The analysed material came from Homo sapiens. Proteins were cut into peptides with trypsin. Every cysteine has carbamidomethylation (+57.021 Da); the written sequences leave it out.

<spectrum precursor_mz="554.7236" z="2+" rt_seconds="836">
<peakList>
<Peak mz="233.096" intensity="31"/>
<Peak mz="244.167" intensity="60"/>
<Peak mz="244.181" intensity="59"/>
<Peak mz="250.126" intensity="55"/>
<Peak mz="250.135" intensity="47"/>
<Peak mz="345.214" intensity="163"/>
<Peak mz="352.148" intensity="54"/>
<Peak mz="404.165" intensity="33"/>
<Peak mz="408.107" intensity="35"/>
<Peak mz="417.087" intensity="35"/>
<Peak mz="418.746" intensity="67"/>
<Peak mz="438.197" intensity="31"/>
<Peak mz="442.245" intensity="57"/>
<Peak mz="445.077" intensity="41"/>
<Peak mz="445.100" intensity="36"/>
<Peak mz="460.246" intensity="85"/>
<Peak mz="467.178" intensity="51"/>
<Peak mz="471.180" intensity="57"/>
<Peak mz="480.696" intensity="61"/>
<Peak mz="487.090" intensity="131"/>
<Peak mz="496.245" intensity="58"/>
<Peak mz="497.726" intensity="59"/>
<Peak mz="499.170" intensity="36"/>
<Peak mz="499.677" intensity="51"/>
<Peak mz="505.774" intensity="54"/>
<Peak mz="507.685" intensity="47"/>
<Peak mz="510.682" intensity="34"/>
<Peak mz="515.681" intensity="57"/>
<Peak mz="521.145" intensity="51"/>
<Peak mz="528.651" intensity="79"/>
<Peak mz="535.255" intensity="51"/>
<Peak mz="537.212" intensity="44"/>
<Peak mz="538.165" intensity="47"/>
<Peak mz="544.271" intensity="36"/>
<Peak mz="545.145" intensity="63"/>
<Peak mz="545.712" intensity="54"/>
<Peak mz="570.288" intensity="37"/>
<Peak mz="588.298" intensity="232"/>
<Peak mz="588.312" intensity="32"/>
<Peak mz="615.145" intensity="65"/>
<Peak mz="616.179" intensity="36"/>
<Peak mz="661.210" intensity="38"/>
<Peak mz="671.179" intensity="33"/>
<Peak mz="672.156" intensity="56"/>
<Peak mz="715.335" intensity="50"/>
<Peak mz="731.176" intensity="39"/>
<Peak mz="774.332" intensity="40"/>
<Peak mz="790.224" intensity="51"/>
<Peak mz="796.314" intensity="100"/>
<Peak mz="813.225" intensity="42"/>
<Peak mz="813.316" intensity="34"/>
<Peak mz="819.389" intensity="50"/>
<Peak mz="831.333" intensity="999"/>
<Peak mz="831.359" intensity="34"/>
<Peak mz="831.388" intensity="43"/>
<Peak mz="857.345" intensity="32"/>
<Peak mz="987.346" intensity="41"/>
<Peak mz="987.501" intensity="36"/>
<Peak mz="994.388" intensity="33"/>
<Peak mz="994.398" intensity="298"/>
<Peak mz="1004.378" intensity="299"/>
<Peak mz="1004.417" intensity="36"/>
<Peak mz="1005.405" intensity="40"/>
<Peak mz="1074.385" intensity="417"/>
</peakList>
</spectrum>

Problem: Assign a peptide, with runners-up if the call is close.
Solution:
1) NYY[Phospho]QDTPK | 0.99

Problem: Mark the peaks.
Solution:
244.167: y2
345.214: y3
460.246: y4
521.145: b3
545.712: p-H2O^2
570.288: y5-H2O
588.298: y5
813.316: y6-H2O
831.333: y6
994.388: y7

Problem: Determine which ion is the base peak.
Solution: Assignment for m/z 831.333: y6, i.e. the last 6 residues (YQDTPK), charge 1+.